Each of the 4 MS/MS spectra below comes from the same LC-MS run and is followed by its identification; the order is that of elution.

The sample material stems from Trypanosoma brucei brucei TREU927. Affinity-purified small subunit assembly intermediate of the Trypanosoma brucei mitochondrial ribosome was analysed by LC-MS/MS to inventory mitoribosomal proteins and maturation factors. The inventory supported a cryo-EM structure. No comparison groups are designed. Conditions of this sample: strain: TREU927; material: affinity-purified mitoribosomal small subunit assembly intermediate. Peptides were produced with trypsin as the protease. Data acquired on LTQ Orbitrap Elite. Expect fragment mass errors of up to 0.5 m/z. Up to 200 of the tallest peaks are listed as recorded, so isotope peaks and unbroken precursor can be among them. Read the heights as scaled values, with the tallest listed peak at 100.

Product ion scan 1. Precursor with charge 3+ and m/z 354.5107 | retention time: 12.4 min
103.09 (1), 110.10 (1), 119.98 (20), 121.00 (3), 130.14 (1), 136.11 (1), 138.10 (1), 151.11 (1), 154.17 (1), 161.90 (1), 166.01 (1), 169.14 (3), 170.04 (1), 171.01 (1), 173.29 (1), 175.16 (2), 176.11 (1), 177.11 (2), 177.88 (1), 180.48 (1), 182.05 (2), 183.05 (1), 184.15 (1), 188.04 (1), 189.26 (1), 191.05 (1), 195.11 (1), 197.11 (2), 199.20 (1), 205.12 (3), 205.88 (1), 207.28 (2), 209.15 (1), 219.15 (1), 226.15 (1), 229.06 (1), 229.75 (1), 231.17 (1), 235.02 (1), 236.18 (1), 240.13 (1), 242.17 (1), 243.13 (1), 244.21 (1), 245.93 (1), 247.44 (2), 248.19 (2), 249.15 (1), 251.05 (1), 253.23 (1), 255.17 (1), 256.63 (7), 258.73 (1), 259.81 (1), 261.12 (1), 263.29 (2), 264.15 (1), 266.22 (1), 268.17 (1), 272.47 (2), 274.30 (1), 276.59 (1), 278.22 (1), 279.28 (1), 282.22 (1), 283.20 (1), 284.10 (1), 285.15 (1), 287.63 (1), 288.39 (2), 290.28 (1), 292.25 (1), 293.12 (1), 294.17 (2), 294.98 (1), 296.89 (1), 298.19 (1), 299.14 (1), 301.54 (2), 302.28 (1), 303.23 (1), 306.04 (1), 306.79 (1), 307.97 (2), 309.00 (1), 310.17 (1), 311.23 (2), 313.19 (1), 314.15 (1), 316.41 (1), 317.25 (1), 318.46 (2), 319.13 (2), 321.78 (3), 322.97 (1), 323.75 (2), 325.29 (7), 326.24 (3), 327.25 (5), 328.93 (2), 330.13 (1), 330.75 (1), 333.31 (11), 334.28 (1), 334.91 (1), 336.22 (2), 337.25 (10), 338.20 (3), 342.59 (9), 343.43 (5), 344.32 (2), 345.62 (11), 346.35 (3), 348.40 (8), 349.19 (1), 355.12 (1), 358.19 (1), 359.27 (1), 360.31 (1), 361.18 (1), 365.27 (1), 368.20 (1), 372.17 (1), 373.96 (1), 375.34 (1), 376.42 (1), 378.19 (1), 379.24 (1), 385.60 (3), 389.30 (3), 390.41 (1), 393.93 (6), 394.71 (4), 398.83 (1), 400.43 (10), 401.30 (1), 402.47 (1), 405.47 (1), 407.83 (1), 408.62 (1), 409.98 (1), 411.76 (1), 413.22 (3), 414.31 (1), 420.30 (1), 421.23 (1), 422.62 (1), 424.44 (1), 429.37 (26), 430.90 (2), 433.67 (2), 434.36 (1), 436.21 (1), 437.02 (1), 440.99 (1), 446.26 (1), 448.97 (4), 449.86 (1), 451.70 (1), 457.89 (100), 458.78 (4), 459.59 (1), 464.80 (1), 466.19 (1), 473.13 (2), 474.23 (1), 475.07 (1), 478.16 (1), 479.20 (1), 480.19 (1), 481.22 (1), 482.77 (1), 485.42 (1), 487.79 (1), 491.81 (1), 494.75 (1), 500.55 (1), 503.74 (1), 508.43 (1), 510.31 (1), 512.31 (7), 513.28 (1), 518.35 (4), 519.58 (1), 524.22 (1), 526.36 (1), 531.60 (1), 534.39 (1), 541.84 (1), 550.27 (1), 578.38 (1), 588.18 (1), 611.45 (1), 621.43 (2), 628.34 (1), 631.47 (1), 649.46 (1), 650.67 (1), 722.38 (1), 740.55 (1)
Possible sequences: {"FGAHMETIR": "99%"}
Mass error: -2.0 ppm | Share of listed intensity explained: 45%
Interpreted peaks:
y8^2: 457.89
y7^2: 429.37
immonium F: 119.98
b6^2: 337.25
y5^2: 325.29
y6^2: 393.93
y4: 518.35
b2: 205.12
b4: 413.22
y3: 389.30
a3: 248.19
b4^2: 207.28
a2: 177.11
b4 isotope: 414.31
y3 isotope: 390.41

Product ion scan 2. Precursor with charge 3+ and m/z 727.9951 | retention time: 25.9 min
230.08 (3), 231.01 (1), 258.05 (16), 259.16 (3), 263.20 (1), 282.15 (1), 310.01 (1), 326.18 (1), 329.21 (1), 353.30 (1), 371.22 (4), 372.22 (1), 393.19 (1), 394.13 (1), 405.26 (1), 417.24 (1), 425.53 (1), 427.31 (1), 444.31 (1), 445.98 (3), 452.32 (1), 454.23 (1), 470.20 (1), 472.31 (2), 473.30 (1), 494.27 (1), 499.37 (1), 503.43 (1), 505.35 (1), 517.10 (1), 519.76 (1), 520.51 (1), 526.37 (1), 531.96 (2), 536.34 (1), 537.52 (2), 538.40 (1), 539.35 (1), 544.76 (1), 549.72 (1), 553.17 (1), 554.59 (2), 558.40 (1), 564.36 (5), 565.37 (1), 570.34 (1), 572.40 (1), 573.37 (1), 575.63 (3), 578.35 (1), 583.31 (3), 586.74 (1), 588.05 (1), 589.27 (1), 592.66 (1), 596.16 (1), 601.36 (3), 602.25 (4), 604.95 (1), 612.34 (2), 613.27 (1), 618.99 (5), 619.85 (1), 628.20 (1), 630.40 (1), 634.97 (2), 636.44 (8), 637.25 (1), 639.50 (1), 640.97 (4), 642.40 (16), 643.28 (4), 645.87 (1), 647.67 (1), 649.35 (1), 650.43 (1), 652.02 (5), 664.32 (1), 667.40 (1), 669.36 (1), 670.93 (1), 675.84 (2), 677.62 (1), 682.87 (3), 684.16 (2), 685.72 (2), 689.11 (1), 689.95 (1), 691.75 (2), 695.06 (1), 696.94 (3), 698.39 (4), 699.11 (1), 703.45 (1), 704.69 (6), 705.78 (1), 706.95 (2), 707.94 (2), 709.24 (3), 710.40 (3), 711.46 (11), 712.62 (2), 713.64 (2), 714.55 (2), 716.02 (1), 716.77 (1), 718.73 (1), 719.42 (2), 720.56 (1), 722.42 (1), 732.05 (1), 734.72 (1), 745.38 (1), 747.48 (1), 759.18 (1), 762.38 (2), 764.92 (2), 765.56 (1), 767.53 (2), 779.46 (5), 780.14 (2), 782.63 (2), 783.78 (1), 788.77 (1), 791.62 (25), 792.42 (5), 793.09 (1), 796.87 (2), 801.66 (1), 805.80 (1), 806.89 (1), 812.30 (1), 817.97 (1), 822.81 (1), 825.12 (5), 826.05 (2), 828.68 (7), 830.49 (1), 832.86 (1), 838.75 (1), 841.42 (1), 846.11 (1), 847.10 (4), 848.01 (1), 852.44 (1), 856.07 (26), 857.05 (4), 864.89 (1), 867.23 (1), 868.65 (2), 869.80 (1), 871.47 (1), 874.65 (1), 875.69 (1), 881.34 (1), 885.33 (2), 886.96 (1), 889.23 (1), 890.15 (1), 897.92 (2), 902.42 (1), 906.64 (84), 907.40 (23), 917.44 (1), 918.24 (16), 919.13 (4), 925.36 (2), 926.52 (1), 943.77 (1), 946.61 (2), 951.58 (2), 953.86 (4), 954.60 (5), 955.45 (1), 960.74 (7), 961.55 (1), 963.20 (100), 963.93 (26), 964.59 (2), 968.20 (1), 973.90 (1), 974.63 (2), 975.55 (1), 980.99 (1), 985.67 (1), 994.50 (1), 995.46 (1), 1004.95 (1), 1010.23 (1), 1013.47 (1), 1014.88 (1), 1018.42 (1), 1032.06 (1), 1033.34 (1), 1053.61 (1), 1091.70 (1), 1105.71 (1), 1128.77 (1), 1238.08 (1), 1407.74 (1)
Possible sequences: {"AWITEC[Carbamidomethyl]GQSSGDKLEDTER": "99%"}
Mass error: -0.4 ppm | Share of listed intensity explained: 52%
Interpreted peaks:
y17^2: 963.20
y16^2: 906.64
y15^2: 856.07
y14^2: 791.62
b2: 258.05
y17^3: 642.40
a8: 918.24
y13^2: 711.46
y17-H2O^3: 636.44
y11^2: 618.99
b3: 371.22
b5: 601.36
y12^2: 682.87
a2: 230.08
b5-H2O: 583.31
b14^2: 767.53
b4: 472.31
b3 isotope: 372.22
b4 isotope: 473.30

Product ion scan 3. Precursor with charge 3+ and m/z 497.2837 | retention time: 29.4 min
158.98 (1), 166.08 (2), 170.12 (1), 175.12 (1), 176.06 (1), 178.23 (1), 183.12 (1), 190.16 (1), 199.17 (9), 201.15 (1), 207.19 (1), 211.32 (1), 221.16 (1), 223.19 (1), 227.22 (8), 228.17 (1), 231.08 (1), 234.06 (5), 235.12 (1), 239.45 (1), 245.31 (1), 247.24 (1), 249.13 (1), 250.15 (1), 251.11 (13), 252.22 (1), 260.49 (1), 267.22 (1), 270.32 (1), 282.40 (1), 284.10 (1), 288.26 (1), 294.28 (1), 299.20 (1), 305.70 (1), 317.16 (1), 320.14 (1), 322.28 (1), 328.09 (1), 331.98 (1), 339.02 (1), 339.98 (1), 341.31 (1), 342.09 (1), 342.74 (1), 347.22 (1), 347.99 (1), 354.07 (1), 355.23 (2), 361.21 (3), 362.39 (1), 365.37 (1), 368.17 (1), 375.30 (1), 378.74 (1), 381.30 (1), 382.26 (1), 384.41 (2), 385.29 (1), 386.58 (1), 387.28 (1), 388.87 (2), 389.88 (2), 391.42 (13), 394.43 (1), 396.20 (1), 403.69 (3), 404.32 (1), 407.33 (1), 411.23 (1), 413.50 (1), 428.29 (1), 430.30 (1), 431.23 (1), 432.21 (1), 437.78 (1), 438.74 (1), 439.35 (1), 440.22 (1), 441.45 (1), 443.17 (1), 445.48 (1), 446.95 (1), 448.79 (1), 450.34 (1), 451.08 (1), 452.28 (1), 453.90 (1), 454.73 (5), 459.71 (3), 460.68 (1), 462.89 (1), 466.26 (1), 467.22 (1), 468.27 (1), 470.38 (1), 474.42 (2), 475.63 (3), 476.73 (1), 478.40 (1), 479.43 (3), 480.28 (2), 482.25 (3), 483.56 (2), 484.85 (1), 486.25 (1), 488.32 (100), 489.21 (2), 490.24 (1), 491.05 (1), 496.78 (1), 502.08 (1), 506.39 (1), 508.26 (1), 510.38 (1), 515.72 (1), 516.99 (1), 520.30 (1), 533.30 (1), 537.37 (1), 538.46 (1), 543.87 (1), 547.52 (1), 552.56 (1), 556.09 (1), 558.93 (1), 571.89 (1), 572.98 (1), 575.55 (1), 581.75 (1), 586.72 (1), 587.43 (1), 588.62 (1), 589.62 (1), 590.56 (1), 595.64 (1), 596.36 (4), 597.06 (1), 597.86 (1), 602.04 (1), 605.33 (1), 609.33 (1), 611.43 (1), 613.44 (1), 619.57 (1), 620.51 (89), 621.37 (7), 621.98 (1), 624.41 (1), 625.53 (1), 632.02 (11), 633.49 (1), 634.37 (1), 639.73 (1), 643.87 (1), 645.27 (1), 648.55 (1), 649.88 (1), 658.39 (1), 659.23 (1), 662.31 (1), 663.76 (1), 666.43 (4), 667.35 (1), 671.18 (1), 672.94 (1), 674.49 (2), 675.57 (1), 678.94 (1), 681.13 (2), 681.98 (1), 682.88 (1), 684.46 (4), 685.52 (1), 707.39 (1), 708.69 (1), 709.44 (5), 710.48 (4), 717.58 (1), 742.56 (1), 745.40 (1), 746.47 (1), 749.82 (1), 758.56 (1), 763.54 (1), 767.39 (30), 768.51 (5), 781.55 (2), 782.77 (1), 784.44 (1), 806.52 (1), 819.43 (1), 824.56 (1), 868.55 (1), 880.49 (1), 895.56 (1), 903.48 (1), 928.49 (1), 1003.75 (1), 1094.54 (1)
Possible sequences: {"AGVAC[Carbamidomethyl]HIPPVTVLR": "99%"}
Mass error: +3.9 ppm | Share of listed intensity explained: 34%
Interpreted peaks:
y4: 488.32
y7^2: 391.42
y11^2: 632.02
y12^3: 454.73
b7: 709.44
y6-H2O: 666.43
y6: 684.46
b8^2: 403.69
b7^2: 355.23
y7: 781.55
y4 isotope: 489.21
y6-H2O isotope: 667.35
y6 isotope: 685.52

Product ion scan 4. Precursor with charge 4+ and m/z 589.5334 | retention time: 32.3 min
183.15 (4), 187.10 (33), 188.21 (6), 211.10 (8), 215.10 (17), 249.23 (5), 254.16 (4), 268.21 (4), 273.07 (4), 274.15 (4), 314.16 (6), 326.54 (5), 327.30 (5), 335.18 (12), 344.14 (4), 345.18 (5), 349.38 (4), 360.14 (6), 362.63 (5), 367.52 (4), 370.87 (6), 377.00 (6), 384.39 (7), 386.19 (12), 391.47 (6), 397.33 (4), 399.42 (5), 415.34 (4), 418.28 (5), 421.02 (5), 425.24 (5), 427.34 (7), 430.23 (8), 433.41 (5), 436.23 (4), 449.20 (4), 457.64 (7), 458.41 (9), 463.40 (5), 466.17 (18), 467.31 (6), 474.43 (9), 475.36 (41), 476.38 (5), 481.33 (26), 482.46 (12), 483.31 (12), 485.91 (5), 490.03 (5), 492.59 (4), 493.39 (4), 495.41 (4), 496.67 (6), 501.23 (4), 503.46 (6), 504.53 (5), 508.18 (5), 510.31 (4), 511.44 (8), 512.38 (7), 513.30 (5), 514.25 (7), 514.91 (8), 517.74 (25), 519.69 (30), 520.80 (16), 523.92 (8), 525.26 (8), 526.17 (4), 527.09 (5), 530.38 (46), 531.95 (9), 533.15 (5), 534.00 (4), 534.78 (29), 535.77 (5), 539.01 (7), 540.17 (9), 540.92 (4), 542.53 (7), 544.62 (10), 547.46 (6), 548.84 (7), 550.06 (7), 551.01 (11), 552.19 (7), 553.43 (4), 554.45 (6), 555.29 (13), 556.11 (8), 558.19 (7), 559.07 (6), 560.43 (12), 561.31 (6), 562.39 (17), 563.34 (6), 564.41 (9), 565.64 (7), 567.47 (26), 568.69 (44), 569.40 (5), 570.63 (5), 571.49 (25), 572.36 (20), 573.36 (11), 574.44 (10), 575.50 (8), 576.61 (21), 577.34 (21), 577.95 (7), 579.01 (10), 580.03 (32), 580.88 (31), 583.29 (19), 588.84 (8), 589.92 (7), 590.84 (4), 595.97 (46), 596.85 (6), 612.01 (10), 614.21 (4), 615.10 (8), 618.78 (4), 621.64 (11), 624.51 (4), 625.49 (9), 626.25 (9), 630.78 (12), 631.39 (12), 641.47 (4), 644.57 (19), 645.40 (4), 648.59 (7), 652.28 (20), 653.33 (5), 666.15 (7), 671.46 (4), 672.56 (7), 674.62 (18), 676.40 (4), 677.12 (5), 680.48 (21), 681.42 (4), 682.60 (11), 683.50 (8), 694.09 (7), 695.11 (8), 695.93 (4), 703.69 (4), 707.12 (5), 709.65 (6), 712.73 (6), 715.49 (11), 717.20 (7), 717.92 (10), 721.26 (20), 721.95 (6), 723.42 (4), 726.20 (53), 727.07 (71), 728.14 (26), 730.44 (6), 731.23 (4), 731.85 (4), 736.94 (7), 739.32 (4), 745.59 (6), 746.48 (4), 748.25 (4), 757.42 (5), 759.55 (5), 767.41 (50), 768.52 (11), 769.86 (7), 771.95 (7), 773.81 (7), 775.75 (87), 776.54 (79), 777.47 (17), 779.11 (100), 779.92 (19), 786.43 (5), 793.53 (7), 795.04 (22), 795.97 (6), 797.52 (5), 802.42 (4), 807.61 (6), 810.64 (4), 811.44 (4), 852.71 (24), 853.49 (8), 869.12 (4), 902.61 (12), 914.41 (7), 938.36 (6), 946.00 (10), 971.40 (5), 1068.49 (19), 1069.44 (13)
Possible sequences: {"KPRPASSPGAPSGPPGFDWMC[Carbamidomethyl]R": "99%"}
Mass error: -0.1 ppm | Share of listed intensity explained: 19%
Interpreted peaks:
y5: 767.41
b17^3: 530.38
b13^2: 595.97
b18^3: 568.69
b10^2: 475.36
b12^2: 567.47
b18^2: 852.71
b17^2: 795.04
y4: 652.28
y8: 1068.49
b14^2: 644.57
y3: 466.17
y8 isotope: 1069.44
y2: 335.18
y5 isotope: 768.52
y6: 914.41
y3 isotope: 467.31
y7: 971.40
y4 isotope: 653.33